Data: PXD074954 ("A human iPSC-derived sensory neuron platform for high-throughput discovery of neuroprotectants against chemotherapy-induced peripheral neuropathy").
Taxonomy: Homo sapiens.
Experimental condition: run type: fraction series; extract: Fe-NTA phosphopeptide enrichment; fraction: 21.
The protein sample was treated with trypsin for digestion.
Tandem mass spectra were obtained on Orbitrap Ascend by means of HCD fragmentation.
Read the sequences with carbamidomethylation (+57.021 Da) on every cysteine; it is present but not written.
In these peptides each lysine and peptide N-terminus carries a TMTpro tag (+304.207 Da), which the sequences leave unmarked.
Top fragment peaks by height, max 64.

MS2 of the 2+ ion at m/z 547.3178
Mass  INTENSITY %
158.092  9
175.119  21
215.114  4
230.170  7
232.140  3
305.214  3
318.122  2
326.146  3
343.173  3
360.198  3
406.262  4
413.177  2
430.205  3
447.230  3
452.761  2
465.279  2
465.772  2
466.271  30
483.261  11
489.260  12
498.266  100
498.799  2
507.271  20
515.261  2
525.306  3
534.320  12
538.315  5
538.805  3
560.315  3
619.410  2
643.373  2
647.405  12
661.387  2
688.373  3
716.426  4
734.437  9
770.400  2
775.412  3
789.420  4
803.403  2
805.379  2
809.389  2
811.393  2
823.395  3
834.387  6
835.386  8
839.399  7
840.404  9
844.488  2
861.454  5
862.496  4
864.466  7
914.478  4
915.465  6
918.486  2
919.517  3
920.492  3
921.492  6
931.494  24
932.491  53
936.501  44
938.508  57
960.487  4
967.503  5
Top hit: TQLSQGR [confident]
Molecular formula: C39[13C]7H81N13[15N]2O15
Calculated mass: 1092.6212 Da
Precursor mass error: -0.2 ppm
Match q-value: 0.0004
From protein: Protein LSM14 homolog A (LSM14A, Q8ND56)
Location: 175-181
Identified fragments:
158.092	y1-NH3
175.119	y1
215.114	y2-NH3
232.140	y2
305.214	intact tag
343.173	y3-NH3
360.198	y3
406.262	b1
430.205	y4-NH3
447.230	y4
534.320	b2
538.315	p-H2O(2+)
538.805	p-NH3(2+)
560.315	y5
619.410	a3
647.405	b3
688.373	y6
716.426	b4-H2O
734.437	b4
844.488	b5-H2O
862.496	b5
919.517	b6